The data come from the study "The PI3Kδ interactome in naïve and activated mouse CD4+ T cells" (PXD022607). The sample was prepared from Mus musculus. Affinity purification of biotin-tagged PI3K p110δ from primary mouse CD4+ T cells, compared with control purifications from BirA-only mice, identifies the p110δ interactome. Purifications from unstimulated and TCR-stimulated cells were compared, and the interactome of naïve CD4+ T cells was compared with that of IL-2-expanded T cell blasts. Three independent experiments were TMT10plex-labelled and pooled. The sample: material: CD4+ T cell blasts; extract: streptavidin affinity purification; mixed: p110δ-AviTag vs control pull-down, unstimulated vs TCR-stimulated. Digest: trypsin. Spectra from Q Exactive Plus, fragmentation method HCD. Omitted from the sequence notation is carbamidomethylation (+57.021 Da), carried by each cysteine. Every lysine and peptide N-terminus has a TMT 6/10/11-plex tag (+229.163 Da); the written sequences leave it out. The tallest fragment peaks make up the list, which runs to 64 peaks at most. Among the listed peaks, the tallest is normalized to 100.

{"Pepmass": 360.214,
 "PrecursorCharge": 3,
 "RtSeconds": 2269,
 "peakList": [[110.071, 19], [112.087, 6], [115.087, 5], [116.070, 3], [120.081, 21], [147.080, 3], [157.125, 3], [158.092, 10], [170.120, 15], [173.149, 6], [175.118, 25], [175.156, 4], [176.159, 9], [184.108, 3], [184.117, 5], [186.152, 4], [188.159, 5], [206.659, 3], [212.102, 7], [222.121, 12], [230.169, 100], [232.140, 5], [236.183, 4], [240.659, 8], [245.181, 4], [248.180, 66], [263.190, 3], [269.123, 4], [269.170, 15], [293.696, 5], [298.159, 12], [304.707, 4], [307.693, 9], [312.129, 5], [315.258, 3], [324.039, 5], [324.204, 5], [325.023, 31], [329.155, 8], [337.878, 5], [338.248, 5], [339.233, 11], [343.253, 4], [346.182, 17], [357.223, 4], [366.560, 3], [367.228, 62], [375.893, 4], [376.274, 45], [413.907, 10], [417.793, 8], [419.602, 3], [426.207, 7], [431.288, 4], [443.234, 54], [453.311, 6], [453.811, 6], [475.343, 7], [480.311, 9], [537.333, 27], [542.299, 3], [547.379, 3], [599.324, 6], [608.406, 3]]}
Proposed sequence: HLGVPNGR
Confidence: very strong
Share of listed intensity explained: 53%; Bond coverage: 7 of 7; Taxon: Mus musculus
Peaks accounted for: {"y1+ +R": 175.118, "y2+ +G": 232.140, "y3+ +N": 346.182, "y4+ +P": 443.234, "y4++": 222.121, "y5+ +V": 542.299, "y6+ +G": 599.324, "b1+ +H": 367.228, "b1++": 184.117, "b2+ +L": 480.311, "b2++": 240.659, "b3+ +G": 537.333, "b3++": 269.170, "y1-NH3+": 158.092, "y3-NH3+": 329.155, "y4-NH3+": 426.207, "a1+": 339.233, "int(PNG)": 269.123, "H immonium": 110.071, "R-NH3 immonium": 112.087, "whole tag": 230.169}